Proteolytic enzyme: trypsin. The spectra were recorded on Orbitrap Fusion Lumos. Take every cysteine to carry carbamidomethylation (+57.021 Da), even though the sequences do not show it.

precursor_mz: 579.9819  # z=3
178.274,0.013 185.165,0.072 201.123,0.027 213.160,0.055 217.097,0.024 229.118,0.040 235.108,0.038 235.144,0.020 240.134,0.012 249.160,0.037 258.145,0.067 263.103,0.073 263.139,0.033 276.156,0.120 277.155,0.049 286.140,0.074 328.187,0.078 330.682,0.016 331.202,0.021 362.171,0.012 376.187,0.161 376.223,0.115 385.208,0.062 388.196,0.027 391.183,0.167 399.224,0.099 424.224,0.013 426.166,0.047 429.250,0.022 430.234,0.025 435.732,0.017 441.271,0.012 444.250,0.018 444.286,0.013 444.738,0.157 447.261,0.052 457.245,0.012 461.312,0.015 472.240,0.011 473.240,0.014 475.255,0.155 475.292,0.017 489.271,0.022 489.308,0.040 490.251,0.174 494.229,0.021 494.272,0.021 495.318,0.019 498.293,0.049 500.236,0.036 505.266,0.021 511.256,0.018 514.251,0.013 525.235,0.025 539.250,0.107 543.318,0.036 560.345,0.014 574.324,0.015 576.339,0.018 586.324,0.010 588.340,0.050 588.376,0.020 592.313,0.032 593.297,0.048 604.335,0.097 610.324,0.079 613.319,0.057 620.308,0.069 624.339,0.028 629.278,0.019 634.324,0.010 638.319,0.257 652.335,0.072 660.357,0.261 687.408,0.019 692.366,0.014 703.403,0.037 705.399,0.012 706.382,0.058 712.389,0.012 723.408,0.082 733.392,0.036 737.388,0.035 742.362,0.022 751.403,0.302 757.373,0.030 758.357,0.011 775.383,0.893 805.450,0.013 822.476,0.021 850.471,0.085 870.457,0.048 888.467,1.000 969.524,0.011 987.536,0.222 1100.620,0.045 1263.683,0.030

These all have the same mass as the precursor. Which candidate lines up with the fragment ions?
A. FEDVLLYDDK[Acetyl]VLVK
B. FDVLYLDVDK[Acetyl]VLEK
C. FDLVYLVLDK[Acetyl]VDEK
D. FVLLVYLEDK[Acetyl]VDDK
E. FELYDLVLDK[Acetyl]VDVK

It is C, FDLVYLVLDK[Acetyl]VDEK.

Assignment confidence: 90%
Peak annotations: 185.165: LV-CO internal, 201.123: DL-CO internal, 213.160: LV internal, 229.118: DL internal, 235.108: a2+, 235.144: VY-CO internal, 249.160: YL-CO internal, 258.145: y2-H2O+, 263.103: b2+, 263.139: VY internal, 276.156: y2+, 277.155: YL internal, 286.140: DK[Acetyl] internal, 328.187: DLV internal, 330.682: y5++, 376.187: b3+, 376.223: LVY internal, 385.208: DK[Acetyl]V internal, 388.196: y6++, 391.183: y3+, 399.224: LDK[Acetyl] internal, 435.732: y7-H2O++, 441.271: LVLD internal, 444.738: y7++, 447.261: a4+, 457.245: b4-H2O+, 472.240: y4-H2O+, 475.255: b4+, 475.292: VYLV internal, 489.308: LVYL internal, 490.251: y4+, 494.272: y8++, 498.293: VLDK[Acetyl] internal, 500.236: DK[Acetyl]VD internal, 514.251: K[Acetyl]VDE internal, 610.324: a5+, 620.308: b5-H2O+, 638.319: b5+, 660.357: y5+, 723.408: a6+, 733.392: b6-H2O+, 751.403: b6+, 757.373: y6-H2O+, 758.357: y6-NH3+, 775.383: y6+, 822.476: a7+, 850.471: b7+, 870.457: y7-H2O+, 888.467: y7+, 969.524: y8-H2O+, 987.536: y8+, 1100.620: y9+, 1263.683: y10+